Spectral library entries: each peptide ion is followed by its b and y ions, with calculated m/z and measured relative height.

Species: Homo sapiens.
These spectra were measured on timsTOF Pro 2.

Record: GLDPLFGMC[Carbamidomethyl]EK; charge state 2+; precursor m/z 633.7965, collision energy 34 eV
436.186 723 y3
567.227 716 y4
624.248 822 y5
643.345 298 b6
771.316 999 y6
884.400 475 y7
981.453 623 y8
1096.480 369 y9

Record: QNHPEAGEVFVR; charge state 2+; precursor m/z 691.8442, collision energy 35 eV
520.324 322 y4
649.367 999 y5
706.388 705 y6
777.425 335 y7
906.468 376 y8
1003.521 568 y9

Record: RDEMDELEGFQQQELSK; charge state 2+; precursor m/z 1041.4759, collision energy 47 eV
476.271 999 y4
604.330 679 y5
647.245 647 b5
889.372 672 b7
1018.415 852 b8
1075.436 663 b9
1222.505 622 b10

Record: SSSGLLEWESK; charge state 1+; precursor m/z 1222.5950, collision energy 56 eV
234.145 999 y2
319.125 831 b4
549.267 842 y4
678.309 965 y5
791.393 775 y6
961.499 573 y8
989.457 270 b9
1076.490 427 b10

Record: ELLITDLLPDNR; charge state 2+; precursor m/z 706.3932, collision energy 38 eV
243.134 244 b2
289.162 364 y2
356.218 302 b3
404.189 104 y3
501.242 174 y4
614.326 391 y5
685.377 238 b6
727.410 333 y6
798.461 140 b7
842.437 370 y7
943.484 593 y8
1056.568 999 y9
1169.652 92 y10

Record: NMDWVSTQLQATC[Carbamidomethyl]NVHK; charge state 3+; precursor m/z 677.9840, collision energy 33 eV
284.172 647 y2
361.118 985 b3
383.240 407 y3
497.283 351 y4
535.774 384 y9^2
547.197 583 b4
646.265 180 b5
650.327 684 y11^2
657.314 634 y5
693.843 435 y12^2
733.297 240 b6
743.378 781 y13^2
758.361 42 y6
829.398 550 y7
836.417 999 y14^2
893.931 541 y15^2
957.457 532 y8
959.451 139 y16^2
1070.541 416 y9
1075.488 351 b9
1386.679 342 y12

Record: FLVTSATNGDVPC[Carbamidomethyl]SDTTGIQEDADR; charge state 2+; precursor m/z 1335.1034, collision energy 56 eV
290.146 519 y2
461.276 679 b4
548.308 816 b5
619.345 762 b6
720.393 999 b7
733.311 480 y6
846.395 480 y7
903.417 709 y8
1004.464 480 y9
1220.539 320 y11
1307.571 511 y12
1564.654 663 y14